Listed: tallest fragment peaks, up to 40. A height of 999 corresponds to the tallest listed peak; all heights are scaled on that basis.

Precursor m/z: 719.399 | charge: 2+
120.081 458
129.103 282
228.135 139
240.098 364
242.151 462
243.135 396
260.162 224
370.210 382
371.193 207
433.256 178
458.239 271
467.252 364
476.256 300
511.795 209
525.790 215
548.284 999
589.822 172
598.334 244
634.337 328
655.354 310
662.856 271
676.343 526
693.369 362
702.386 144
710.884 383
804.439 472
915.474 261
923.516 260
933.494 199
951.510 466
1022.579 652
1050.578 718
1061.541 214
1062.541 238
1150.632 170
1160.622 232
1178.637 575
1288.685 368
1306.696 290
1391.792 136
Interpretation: RYIDQKFVQQL, 99%
PTMs: none | Formula: C66H104N18O18 | Calculated mass: 1436.7776 Da | Matched intensity: 72% | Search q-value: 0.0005 | Species: Homo sapiens | Neutral mass: 1436.783 Da | Residues the ladder does not order: R1-I3
Assigned peaks:
120.081 Imm-F
228.135 internal VQ
242.151 y2-H2O
243.135 y2-NH3
260.162 y2
370.210 y3-H2O
371.193 y3-NH3
433.256 b3
467.252 b7-H2O++
476.256 b7++
525.790 b8++
548.284 b4
589.822 b9++
676.343 b5
710.884 p-NH3++
804.439 b6
923.516 a7
933.494 b7-H2O
951.510 b7
1022.579 a8
1050.578 b8
1160.622 b9-H2O
1178.637 b9
1288.685 b10-H2O
1306.696 b10

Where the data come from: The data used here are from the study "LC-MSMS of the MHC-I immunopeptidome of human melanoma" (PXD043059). The sample is from Homo sapiens. The study maps the MHC class I immunopeptidome of human melanoma to identify tumor antigens for immunotherapy. HLA class I-bound peptides were immunopurified and sequenced by LC-MS/MS, and the peptides were identified against sample-specific databases built from RNA-sequencing. The deposited runs come from several melanoma samples (cell lines or tumor tissues), each injected once or twice, with no treatment groups. Sample conditions: extract: MHC class I immunoprecipitated peptides. Protease: none. The instrument was orbitrap.